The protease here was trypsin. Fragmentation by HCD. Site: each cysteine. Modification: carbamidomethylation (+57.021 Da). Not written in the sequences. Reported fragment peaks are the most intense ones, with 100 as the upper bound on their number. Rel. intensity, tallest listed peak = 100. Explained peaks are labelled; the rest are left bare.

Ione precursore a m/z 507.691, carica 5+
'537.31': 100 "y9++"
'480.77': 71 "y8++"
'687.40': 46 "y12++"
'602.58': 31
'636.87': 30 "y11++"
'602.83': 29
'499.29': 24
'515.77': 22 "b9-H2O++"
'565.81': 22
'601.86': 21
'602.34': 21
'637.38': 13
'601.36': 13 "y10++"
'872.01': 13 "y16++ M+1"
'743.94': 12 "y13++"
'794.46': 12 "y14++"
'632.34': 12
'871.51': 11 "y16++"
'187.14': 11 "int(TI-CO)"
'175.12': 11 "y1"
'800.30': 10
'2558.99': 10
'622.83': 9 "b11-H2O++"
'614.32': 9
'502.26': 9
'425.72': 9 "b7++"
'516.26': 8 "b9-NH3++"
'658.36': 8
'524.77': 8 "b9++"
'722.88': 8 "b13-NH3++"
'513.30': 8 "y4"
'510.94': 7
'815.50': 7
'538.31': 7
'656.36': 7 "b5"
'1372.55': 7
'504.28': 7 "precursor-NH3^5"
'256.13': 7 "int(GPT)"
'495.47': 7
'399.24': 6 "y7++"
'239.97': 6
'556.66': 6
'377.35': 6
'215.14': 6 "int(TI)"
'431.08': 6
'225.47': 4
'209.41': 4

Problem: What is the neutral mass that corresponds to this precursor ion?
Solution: Applying (m/z − 1.00728) × 5 yields 2533.419 Da.

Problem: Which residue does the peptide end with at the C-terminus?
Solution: R (arginine).

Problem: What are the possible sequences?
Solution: KFSRHHGPTITAKLYGRAPQLR, probability 0.99

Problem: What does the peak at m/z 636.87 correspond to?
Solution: Peak m/z 636.87 -> y11++: the last 11 residues (AKLYGRAPQLR), charge 2+.

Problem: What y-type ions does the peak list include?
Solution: y1, y4, y7, y8, y9, y10, y11, y12, y13, y14 and y16.

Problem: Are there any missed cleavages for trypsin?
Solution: Count: 4. Location: after K1, R4, K13 and R17.